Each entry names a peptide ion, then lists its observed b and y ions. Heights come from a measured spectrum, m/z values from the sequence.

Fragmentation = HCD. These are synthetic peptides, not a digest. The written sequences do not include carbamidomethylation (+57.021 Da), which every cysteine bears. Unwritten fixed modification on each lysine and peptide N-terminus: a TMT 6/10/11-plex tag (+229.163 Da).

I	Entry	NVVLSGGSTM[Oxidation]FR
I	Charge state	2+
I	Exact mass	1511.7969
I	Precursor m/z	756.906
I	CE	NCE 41
MZ,height,Ion
175.119,0.38,y1+
322.187,0.16,y2+
344.213,1.00,b1+
443.282,0.76,b2+
542.350,0.70,b3+
655.434,0.36,b4+
742.466,0.14,b5+
799.488,0.07,b6+
856.509,0.15,b7+
858.377,0.01,y8+
943.541,0.07,b8+
971.461,0.01,y9+
1044.589,0.04,b9+

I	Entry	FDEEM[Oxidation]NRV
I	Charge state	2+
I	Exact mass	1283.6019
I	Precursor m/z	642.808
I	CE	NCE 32
MZ,height,Ion
377.239,0.17,b1+
492.266,1.00,b2+
535.266,0.17,y4+
584.269,0.50,b7++
621.308,0.50,b3+
664.308,0.17,y5+
750.351,0.50,b4+
793.351,0.33,y6+

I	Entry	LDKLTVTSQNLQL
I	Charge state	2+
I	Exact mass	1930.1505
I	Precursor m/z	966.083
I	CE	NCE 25
MZ,height,Ion
260.160,0.11,y2+
343.254,0.03,b1+
373.245,0.03,y3+
458.281,0.19,b2+
487.287,0.03,y4+
564.873,0.06,b6++
615.397,0.04,b7++
658.913,0.03,b8++
702.378,0.02,y6+
722.942,0.16,b9++
779.964,0.58,b10++
803.426,0.08,y7+
815.539,0.02,b3+
836.506,0.97,b11++
900.535,1.00,b12++
902.494,0.02,y8+
928.623,0.05,b4+
1029.671,0.04,b5+
1128.739,0.09,b6+
1229.787,0.05,b7+
1316.819,0.02,b8+
1444.878,0.02,b9+
1473.884,0.03,y11+

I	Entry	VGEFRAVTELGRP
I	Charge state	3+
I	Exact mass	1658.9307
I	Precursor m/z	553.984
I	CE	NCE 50
MZ,height,Ion
116.071,0.74,y1+
165.100,0.03,y3++
272.172,0.08,y2+
329.193,0.14,y3+
329.239,0.49,b1+
386.260,0.45,b2+
409.740,0.16,b5++
442.277,0.40,y4+
445.258,0.06,b6++
494.793,0.08,b7++
515.303,1.00,b3+
545.316,0.08,b8++
571.320,0.14,y5+
573.325,0.05,y10++
609.838,0.13,b9++
662.371,0.17,b4+
666.357,0.04,y12++
672.367,0.28,y6+
694.890,0.03,b11++
771.436,0.12,y7+
842.473,0.19,y8+

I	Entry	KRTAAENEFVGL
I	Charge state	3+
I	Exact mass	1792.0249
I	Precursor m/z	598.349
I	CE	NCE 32
MZ,height,Ion
132.102,0.20,y1+
189.123,0.41,y2+
288.192,0.06,y3+
493.829,0.01,b5++
558.351,0.05,b6++
615.372,0.09,b7++
679.893,1.00,b8++
753.427,0.61,b9++
802.962,0.14,b10++
831.472,0.08,b11++